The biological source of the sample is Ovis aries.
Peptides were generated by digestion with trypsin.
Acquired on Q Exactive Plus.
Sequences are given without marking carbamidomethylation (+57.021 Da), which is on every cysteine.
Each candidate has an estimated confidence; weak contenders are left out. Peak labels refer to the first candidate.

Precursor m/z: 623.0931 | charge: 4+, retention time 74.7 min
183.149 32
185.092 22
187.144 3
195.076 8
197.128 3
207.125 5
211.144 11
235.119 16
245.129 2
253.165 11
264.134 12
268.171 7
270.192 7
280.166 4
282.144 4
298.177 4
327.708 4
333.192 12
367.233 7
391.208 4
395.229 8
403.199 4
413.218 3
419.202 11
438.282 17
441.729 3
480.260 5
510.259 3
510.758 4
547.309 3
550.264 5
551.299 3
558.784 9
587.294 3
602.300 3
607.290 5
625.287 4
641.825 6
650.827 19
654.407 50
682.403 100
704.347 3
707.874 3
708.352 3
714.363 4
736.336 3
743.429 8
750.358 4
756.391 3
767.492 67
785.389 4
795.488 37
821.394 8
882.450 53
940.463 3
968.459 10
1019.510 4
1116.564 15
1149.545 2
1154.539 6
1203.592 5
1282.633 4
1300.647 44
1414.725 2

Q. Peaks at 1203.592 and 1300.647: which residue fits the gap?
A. Here the gap is 97.055, a match for proline (P) with its residue mass of 97.053.

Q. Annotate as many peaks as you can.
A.
y2 +WK	333.192
y3 +F	480.260
y4 +A	551.299
y5 +Y	714.363
y7 +PA	882.450
y7++	441.729
y8 +H	1019.510
y8++	510.259
y9 +P	1116.564
y9++	558.784
y10 +S	1203.592
y10++	602.300
y11 +P	1300.647
y11++	650.827
b2 +LR	270.192
b4 +PA	438.282
b5++ +P	268.171
b6 +F	682.403
b7 +I	795.488
y11-H2O	1282.633
y11-H2O++	641.825
b2-NH3	253.165
a6	654.407
a7	767.492
IP-CO internal	183.149
PS internal	185.092
PH-CO internal	207.125
IP internal	211.144
PH internal	235.119
PF internal	245.129
PSP-H2O internal	264.134
IPS-H2O internal	280.166
PSP internal	282.144
IPS internal	298.177
IPSP internal	395.229
PAYA internal	403.199
PAPF internal	413.218
PSPH internal	419.202
PAYAF internal	550.264
PSPHPA internal	587.294

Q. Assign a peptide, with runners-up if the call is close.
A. LRPAPFIPSPIPSPHPAYAFWK - 99%

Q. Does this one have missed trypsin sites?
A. None were missed.